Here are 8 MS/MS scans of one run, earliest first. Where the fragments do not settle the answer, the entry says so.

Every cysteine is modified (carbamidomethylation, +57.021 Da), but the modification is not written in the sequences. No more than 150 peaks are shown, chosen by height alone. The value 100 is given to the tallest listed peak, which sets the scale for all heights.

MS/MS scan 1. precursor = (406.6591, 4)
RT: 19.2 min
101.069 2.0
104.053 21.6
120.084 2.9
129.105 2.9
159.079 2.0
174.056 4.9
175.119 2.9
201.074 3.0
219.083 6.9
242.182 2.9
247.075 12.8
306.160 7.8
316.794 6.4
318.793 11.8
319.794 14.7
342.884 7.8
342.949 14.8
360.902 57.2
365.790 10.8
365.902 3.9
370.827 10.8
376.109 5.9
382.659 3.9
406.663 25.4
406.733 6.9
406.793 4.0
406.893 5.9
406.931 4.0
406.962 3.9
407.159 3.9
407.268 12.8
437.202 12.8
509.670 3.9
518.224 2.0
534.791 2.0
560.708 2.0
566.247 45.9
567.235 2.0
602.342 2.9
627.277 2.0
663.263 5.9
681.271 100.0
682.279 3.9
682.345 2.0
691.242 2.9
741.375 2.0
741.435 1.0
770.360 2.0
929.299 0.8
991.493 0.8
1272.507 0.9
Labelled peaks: -
Peptide matches: none found
Neutral mass: 1622.607 Da

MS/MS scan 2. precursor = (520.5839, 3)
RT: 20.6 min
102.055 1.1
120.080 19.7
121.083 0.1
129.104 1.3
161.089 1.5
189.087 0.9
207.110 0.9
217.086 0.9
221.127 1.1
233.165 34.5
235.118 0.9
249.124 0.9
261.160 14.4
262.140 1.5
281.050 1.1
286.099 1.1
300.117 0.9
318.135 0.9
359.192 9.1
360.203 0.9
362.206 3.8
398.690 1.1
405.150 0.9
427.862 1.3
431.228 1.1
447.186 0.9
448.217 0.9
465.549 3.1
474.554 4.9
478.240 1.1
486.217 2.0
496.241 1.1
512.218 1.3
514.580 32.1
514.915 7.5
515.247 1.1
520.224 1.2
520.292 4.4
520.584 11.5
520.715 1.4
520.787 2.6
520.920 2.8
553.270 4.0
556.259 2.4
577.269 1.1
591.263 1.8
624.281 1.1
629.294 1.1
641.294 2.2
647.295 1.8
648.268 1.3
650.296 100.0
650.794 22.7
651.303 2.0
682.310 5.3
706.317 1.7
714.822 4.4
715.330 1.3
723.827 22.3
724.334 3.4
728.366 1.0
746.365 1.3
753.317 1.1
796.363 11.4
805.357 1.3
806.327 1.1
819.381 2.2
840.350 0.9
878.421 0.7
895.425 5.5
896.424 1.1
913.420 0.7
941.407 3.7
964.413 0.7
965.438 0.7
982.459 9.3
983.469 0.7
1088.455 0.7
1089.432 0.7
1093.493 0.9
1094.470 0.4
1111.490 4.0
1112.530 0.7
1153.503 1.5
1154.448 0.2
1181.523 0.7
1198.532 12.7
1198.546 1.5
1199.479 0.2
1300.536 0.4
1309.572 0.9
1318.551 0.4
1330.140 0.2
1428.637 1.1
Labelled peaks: -
Peptide matches: no confident match
Neutral mass: 1558.730 Da

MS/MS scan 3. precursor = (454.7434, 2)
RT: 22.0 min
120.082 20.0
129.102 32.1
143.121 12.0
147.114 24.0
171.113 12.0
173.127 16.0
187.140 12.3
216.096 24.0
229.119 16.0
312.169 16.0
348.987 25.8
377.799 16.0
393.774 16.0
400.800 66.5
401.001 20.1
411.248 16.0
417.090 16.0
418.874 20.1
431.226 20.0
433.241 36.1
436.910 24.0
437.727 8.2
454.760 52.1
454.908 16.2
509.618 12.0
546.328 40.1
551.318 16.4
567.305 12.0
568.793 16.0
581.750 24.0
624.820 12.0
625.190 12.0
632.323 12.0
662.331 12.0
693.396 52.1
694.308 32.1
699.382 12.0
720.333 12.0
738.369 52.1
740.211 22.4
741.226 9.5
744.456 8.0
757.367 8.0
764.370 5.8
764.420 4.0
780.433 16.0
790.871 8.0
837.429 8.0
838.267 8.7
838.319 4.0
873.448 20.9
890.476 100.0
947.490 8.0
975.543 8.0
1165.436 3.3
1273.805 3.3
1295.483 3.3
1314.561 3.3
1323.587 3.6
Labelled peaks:
147.114  y1 +K
433.241  y4 +NTA
546.328  y5 +L
693.396  y6 +F
780.433  y7 +S
216.096  b2 +QS
129.102  y1-18
120.082  imm. F
Peptide matches:
1. QSFLNTAK 0.80
Neutral mass: 907.472 Da

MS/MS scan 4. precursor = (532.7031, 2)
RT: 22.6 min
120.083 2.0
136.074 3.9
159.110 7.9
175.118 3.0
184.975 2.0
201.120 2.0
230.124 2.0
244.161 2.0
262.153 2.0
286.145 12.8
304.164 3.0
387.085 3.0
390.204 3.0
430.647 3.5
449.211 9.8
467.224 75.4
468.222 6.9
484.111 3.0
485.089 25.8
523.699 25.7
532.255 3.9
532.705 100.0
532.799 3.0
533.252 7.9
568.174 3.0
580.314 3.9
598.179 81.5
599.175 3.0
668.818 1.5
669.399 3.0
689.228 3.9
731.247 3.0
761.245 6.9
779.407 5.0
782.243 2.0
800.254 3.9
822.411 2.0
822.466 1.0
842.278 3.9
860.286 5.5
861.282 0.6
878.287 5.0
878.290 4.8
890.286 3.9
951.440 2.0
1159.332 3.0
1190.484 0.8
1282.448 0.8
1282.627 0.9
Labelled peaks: -
Peptide matches: no peptide assigned
Neutral mass: 1063.392 Da

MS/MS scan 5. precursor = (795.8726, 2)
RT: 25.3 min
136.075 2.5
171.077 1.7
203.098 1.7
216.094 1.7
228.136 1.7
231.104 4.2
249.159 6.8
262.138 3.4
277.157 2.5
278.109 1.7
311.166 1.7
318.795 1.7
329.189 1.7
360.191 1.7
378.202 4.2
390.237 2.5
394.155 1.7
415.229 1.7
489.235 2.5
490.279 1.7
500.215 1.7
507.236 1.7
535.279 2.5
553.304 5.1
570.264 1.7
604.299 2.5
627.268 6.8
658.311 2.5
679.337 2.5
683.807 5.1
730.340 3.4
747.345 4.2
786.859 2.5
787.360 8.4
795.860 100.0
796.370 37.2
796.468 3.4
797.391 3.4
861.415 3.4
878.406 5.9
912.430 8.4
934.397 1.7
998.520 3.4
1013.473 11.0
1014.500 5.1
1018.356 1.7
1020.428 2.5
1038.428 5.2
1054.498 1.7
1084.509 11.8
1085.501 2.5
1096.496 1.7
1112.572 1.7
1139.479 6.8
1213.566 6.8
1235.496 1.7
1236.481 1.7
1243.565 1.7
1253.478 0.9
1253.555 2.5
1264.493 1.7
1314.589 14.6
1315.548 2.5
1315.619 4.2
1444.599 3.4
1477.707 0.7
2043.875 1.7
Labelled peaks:
490.279  y4
912.430  y8
1013.473  y9 +T
1084.509  y10 +A
1213.566  y11 +E
1314.589  y12 +T
277.157  b2 +LY
378.202  b3 +T
507.236  b4 +E
679.337  b6 +AT
730.340  y13-18^2+
360.191  b3-18
489.235  b4-18
249.159  a2
786.859  parent-18^2+
787.360  parent-17^2+
136.075  imm. Y
Peptide matches:
1. LYTEATDGSYIETK 0.80
Neutral mass: 1589.731 Da

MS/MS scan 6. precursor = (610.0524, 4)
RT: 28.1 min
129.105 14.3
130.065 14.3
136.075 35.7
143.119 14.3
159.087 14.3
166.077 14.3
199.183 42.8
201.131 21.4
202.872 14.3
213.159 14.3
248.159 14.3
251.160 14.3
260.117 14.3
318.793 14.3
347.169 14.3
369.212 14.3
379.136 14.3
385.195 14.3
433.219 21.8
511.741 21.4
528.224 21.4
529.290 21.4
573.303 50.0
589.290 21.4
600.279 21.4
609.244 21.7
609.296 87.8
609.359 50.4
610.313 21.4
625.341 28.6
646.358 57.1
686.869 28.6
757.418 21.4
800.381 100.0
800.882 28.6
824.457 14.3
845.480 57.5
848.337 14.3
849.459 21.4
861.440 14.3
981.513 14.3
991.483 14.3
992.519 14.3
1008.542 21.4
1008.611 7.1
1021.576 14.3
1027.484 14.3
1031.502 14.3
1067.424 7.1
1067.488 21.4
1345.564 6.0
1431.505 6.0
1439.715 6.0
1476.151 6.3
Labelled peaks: -
Peptide matches: none found
Neutral mass: 2436.180 Da

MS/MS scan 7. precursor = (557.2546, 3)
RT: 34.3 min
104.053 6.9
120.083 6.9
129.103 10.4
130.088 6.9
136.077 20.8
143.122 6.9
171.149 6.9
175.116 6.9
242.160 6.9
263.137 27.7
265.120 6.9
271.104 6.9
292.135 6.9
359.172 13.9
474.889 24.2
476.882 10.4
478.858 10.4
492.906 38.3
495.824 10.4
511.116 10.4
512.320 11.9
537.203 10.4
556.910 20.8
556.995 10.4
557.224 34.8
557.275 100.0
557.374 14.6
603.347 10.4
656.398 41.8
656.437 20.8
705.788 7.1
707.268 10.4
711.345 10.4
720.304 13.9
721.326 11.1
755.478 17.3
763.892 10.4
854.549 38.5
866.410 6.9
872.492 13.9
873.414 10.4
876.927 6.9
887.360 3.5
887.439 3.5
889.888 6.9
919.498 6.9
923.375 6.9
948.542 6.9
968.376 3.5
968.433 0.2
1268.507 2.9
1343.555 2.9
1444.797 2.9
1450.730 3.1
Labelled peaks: -
Peptide matches: unassigned
Neutral mass: 1668.742 Da

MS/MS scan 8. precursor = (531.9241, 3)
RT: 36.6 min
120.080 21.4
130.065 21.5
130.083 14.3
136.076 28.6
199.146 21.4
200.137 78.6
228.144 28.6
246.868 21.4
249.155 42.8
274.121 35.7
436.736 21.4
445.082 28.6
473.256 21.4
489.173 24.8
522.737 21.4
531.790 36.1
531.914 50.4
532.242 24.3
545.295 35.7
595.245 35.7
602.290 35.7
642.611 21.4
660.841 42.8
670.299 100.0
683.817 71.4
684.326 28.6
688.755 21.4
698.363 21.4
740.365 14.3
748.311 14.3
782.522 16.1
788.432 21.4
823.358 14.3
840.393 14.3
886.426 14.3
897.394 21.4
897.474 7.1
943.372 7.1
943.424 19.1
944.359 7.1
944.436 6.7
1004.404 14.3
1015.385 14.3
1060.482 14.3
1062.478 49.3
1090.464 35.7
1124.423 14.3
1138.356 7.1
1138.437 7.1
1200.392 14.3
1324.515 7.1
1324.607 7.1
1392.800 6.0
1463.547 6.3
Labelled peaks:
670.299  y5
943.424  y7 +SW
1090.464  y8 +F
602.290  y9^2+ +L
683.817  y10^2+ +Y
740.365  y11^2+ +I
200.137  a2
120.080  imm. F
136.076  imm. Y
Peptide matches:
1. NIYLFSWPEHCK 0.85
Theoretical neutral mass: 1592.7446 Da; Precursor mass error: +3.7 ppm; Species: Actinidia chinensis; Neutral mass: 1592.750 Da

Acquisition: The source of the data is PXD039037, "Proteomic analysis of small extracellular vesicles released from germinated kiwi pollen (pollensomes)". The biological source of the sample is Actinidia chinensis. Sample conditions: material: extracellular vesicles from pollen; treatment: germinated pollen; medium: germination medium (10% sucrose, boric acid, calcium nitrate). enzyme=trypsin. Recorded on TripleTOF 6600.